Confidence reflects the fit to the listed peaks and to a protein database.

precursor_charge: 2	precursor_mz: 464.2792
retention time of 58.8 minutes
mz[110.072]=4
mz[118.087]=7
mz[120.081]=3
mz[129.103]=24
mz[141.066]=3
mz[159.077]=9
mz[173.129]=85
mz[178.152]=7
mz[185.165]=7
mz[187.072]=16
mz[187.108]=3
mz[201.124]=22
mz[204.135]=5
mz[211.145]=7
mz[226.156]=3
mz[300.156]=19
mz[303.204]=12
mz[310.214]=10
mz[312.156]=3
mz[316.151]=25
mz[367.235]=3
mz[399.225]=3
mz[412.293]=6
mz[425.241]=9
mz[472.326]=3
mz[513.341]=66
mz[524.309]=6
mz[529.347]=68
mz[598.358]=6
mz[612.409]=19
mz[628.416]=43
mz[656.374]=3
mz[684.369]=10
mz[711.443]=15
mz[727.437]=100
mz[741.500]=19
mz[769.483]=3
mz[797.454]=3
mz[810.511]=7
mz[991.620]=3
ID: SLDVPLVGK - 98%
PTMs: none | Molecular formula: C42H74N10O13 | Calculated mass: 926.5437 Da | Precursor error: +0.2 ppm | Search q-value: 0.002 | Protein: Neuronal acetylcholine receptor subunit beta-2 (CHRNB2, P17787) | Protein positions: 291-299 | Protein's organism: Homo sapiens | Precursor neutral mass: 926.544 Da | Order taken from the database: S1-L2, P5-L6, G8-K9
Peak labels: y1-18 = 129.10, a2 = 173.13, y2-17 = 187.11, b2 = 201.12, y2 = 204.14, int. PL = 211.15, y3 = 303.20, int. VPL = 310.21, int. DVP = 312.16, b3 = 316.15, int. PLVG = 367.24, int. LDVP = 425.24, y5 = 513.34, y6 = 612.41, y7 = 727.44
Probably co-isolated: GELVKAIVV (2+), giving y1 = 118.09, b2 = 187.07, b3 = 300.16, b4 = 399.23, b6 = 598.36, b7 = 711.44, b8 = 810.51

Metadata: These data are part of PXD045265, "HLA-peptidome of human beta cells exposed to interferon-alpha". Sample origin: Homo sapiens. Measurement was carried out with no protease digestion. MS instrument: Q Exactive HF.